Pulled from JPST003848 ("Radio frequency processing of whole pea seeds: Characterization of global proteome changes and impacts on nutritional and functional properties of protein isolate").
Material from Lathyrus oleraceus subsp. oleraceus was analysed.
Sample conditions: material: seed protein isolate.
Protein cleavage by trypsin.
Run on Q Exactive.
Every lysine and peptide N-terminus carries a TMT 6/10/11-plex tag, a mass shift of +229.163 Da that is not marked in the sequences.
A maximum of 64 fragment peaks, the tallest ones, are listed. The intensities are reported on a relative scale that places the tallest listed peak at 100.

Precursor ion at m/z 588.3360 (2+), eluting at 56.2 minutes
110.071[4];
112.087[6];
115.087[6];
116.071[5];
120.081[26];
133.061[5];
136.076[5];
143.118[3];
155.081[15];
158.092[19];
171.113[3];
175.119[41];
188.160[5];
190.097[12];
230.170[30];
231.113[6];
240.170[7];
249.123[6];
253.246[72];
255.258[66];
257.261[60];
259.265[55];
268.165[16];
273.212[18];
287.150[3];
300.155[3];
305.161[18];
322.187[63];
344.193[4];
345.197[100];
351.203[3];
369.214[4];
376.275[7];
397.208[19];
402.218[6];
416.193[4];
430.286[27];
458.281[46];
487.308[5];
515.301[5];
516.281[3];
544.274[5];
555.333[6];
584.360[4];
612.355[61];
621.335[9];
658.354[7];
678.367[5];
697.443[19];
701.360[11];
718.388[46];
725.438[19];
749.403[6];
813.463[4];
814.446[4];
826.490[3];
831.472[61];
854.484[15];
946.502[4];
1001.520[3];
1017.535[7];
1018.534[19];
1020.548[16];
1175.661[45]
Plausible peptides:
#1 DIPGIEFR - very high
PTMs: only the fixed ones; Chemical formula: C51[13C]4H87N12[15N]O15; Matched intensity: 63%; Bond coverage: 7 of 7; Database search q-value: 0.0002; Protein: Beta-galactosidase (KIW84_071897, A0A9D4VLY0); Taxon: Pisum sativum; Precursor neutral mass: 1174.657 Da; Order not fixed by the main ion series: none
Fragment ions: {"112.087": "imm(R-NH3)", "120.081": "imm(F)", "143.118": "internal-GI-CO", "155.081": "internal-PG", "158.092": "y1-NH3+", "171.113": "internal-GI", "175.119": "y1+", "230.170": "tag ion", "268.165": "internal-IPG", "300.155": "internal-GIE", "305.161": "y2-NH3+", "322.187": "y2+", "345.197": "b1+", "397.208": "internal-PGIE", "430.286": "a2+", "458.281": "b2+", "544.274": "internal-PGIEF", "555.333": "b3+", "584.360": "a4+", "612.355": "b4+", "621.335": "y5+", "697.443": "a5+", "701.360": "y6-NH3+", "718.388": "y6+", "725.438": "b5+", "813.463": "y7-H2O+", "814.446": "y7-NH3+", "826.490": "a6+", "831.472": "y7+", "854.484": "b6+", "1175.661": "prec+"}